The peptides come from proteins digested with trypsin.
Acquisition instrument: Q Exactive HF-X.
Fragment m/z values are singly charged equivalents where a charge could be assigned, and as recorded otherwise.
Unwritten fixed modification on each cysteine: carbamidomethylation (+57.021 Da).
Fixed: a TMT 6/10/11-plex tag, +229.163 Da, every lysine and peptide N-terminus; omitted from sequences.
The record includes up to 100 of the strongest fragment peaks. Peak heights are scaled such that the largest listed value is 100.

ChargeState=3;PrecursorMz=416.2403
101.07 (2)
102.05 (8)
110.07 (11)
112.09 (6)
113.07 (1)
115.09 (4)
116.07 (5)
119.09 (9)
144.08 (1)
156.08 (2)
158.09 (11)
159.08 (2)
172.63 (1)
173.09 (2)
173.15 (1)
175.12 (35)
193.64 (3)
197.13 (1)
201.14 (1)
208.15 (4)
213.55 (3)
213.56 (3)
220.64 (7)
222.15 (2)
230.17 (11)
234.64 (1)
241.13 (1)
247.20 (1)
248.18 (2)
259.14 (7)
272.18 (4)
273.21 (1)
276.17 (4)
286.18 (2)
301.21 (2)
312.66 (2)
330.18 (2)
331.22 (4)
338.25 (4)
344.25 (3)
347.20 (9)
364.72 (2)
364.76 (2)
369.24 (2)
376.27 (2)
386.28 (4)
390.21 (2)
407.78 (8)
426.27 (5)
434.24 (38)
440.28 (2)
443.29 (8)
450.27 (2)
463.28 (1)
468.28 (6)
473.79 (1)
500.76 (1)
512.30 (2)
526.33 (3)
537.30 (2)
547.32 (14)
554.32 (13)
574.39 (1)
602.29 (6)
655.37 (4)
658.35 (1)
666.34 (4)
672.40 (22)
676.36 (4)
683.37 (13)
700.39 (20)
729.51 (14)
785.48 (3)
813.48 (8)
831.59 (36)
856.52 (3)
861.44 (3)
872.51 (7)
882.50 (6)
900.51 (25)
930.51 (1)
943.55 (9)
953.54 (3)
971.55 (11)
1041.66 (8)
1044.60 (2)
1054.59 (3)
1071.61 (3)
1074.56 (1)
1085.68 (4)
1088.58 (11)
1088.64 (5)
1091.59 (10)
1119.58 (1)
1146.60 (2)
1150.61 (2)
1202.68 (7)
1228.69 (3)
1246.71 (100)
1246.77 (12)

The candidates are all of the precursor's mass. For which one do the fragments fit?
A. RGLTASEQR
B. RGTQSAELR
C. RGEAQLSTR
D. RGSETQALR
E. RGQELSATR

E. Ion matches (b and y): 5 for A, 6 for B, 7 for C, 5 for D and 15 for E.

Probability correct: 0.99
Matched peaks: 1246.71 precursor, 434.24 y4, 175.12 y1, 900.51 b6, 672.40 a4, 700.39 b4, 547.32 y5, 683.37 b4-NH3, 554.32 b3-NH3, 158.09 y1-NH3, 971.55 b7, 230.17 whole tag, 943.55 a7, 347.20 y3, 813.48 b5, 443.29 b2, 102.05 immonium E, 872.51 a6, 259.14 y2-NH3, 882.50 b6-H2O, 112.09 immonium R-NH3, 426.27 b2-NH3, 276.17 y2, 676.36 y6, 1054.59 b8-H2O, 785.48 a5, 193.64 b1++, 861.44 y8, 953.54 b7-H2O, 330.18 y3-NH3, 286.18 b3++, 222.15 b2++, 101.07 immonium Q, 658.35 y6-H2O